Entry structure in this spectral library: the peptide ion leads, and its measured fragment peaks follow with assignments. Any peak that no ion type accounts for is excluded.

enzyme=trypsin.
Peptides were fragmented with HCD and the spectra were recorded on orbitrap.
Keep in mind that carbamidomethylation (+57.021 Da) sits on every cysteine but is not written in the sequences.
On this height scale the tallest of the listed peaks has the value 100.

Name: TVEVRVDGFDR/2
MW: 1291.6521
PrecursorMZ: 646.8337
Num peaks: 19
112.0871 5 imm R-NH3
120.0808 17 imm F
158.0920 3 y1-NH3
173.1281 100 a2
175.1185 91 y1
201.1229 43 b2
273.1194 6 y2-NH3
330.1654 12 b3
482.2519 59 y8++
494.2350 40 y4
546.7725 4 y9++
609.2585 5 y5
637.8278 15 parent-H2O++
708.3309 13 y6
799.4303 33 b7
847.4030 7 y7-NH3
946.4661 10 y8-NH3
1075.5115 21 y9-NH3
1118.5518 24 b10
Conf.: high

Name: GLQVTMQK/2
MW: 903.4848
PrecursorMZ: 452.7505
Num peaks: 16
129.1021 45 y1-H2O
130.0861 13 y1-NH3
143.1181 100 a2
147.1127 26 y1
171.1133 24 b2
257.1606 10 y2-H2O
258.1453 24 y2-NH3
275.1718 19 y2
299.1716 13 b3
358.6917 21 y6-H2O++
406.2138 21 y3
490.2328 10 y4-NH3
507.2614 35 y4
606.3302 40 y5
717.3663 22 y6-NH3
734.3868 28 y6
Conf.: high